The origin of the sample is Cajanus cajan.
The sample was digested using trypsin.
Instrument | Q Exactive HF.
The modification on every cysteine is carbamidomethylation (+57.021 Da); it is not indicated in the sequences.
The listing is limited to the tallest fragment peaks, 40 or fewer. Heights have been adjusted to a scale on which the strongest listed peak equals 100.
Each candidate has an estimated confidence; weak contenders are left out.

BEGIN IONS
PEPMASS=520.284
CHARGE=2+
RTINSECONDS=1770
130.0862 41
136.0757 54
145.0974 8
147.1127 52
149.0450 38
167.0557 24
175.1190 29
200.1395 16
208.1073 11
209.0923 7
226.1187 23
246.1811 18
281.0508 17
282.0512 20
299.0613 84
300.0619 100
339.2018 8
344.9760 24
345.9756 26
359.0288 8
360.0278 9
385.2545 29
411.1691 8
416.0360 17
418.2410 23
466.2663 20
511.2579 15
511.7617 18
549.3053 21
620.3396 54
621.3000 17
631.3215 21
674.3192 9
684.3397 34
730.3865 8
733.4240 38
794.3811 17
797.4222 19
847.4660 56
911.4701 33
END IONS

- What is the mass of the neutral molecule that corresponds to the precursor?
  1038.553 Da [(m/z − 1.00728) × 2].

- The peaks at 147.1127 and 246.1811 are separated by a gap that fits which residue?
  The spacing of 99.0684 matches valine (V), whose residue mass is 99.0684.

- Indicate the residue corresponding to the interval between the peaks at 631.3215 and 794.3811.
  Between the peaks lies a gap of 163.0596, matching tyrosine (Y), for which the residue mass is 163.0633.

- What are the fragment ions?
  y1 +K = 147.1127, y2 +V = 246.1811, y4 +GY = 466.2663, y6 +AM(ox) = 684.3397, y7 +I = 797.4222, y8 +N = 911.4701, b6 = 631.3215, b7 +Y = 794.3811, y1-NH3 = 130.0862, y5-CH4SO = 549.3053, y6-CH4SO = 620.3396, y7-CH4SO = 733.4240, y8-CH4SO = 847.4660, b2-NH3 = 226.1187, b3-NH3 = 339.2018, b7-CH4SO = 730.3865, immonium Y = 136.0757

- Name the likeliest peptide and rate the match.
  KNIAM(ox)GYVK, very strong